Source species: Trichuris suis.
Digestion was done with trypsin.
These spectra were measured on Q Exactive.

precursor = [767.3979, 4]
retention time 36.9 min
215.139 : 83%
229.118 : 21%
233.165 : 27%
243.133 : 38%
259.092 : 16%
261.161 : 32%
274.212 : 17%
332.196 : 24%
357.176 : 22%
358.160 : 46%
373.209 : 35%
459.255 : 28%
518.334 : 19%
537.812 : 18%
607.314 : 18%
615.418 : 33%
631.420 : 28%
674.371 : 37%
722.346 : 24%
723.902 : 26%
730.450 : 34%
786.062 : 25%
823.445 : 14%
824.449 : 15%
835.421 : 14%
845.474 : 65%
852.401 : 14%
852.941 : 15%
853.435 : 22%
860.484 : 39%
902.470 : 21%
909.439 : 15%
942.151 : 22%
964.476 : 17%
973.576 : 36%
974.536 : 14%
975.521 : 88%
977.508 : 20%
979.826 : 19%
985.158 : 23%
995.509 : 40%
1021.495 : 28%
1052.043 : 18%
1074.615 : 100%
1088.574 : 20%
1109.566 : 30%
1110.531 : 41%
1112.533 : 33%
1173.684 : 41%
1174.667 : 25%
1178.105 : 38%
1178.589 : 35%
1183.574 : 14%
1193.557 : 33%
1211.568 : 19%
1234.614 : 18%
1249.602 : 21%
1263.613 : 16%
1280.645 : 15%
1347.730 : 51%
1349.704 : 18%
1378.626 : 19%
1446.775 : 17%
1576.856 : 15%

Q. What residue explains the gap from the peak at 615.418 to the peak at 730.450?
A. The spacing of 115.032 matches aspartate (D), whose residue mass is 115.027.

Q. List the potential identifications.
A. IEDIQLHDLGEVEEVC[Propionamide]VTKDDTLLLR (fairly high)

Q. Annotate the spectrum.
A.
1074.615 y_9
215.139 a_2
845.474 y_7
1347.730 y_11
358.160 b_3
1173.684 y_10
995.509 y_17 2+
1178.105 y_20 2+
243.133 b_2
674.371 y_11 2+
973.576 y_8
730.450 y_6
615.418 y_5
1109.566 y_19 2+
723.902 y_12 2+
985.158 y_25 3+
357.176 internal DIQ
853.435 y_14 2+ 13C
942.151 y_24 3+
902.470 y_15 2+
229.118 internal DI
537.812 y_9 2+
1052.043 y_18 2+
964.476 b_8
1446.775 y_12
259.092 internal EE
1263.613 b_11
852.941 y_14 2+